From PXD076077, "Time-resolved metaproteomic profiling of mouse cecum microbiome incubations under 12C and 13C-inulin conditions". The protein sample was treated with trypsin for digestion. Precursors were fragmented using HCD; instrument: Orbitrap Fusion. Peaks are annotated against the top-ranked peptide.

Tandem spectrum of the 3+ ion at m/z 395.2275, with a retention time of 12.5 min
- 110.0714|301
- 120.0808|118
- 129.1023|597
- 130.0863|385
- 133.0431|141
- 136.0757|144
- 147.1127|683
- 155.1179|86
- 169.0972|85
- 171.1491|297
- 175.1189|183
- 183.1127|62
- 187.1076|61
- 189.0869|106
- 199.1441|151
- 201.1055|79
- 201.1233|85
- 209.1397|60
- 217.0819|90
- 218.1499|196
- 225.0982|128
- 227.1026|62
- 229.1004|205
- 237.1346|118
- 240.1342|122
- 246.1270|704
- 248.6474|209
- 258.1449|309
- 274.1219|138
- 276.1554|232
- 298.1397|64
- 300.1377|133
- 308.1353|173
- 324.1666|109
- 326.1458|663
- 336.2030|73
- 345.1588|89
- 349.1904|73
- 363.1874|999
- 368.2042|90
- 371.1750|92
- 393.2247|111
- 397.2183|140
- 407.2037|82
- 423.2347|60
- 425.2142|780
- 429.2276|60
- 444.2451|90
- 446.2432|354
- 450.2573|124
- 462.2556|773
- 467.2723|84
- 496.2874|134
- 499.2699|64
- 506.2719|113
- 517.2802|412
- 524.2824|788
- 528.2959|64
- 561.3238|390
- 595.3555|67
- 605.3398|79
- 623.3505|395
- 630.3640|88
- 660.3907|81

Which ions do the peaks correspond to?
[(147.1127, "y1+ +K"), (276.1554, "y2+ +E"), (363.1874, "y3+ +S"), (462.2556, "y4+ +V"), (561.3238, "y5+ +V"), (660.3907, "y6+ +V"), (189.0869, "b2+ +TS"), (326.1458, "b3+ +H"), (425.2142, "b4+ +V"), (524.2824, "b5+ +V"), (623.3505, "b6+ +V"), (129.1023, "y1-H2O+"), (130.0863, "y1-NH3+"), (258.1449, "y2-H2O+"), (444.2451, "y4-H2O+"), (308.1353, "b3-H2O+"), (407.2037, "b4-H2O+"), (506.2719, "b5-H2O+"), (605.3398, "b6-H2O+"), (397.2183, "a4+"), (496.2874, "a5+"), (595.3555, "a6+"), (169.0972, "VS-H2O internal"), (171.1491, "VV-CO internal"), (187.1076, "VS internal"), (199.1441, "VV internal"), (209.1397, "HV-CO internal"), (217.0819, "SE internal"), (225.0982, "SH internal"), (237.1346, "HV internal"), (324.1666, "SHV internal"), (336.2030, "HVV internal"), (423.2347, "SHVV internal"), (110.0714, "imm H")]

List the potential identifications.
{"TSHVVVVVSEK": "99%"}

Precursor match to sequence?
The error is -0.1 ppm, given a calculated m/z of 395.2276.

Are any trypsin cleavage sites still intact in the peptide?
Zero.

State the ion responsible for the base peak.
m/z 363.1874 is y3+: the last 3 residues (SEK), charge 1+.